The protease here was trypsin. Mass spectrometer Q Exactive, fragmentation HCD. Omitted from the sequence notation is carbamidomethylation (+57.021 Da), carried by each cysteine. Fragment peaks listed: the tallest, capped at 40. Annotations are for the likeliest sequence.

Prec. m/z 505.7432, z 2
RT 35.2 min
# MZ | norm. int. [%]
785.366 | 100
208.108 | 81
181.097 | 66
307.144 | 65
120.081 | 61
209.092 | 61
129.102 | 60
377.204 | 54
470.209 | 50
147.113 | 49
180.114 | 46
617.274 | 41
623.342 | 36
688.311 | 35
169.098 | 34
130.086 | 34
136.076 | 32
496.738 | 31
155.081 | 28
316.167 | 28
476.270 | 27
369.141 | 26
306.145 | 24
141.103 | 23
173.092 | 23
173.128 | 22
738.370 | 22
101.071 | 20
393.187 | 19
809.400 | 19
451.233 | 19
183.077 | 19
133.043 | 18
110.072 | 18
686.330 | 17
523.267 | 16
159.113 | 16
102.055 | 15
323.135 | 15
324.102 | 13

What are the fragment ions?
  101.071 a1
  120.081 immonium F
  129.102 y1-H2O
  130.086 y1-NH3
  133.043 immonium C(cam)
  136.076 immonium Y
  141.103 internal PA-CO
  147.113 y1
  169.098 internal PA
  208.108 b2-H2O
  209.092 b2-NH3
  306.145 b3-NH3
  307.144 y2
  316.167 internal PAF
  324.102 internal YC
  393.187 y6++
  470.209 y3
  496.738 precursor-H2O++
  523.267 b5-H2O
  617.274 y4
  686.330 b6-H2O
  688.311 y5
  785.366 y6

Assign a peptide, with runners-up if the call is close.
QPPAFYCK
Match confidence: near certain
Other candidates: none in contention

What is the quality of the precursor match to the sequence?
The calculated m/z equals 505.7418; accordingly, the error equals +2.7 ppm.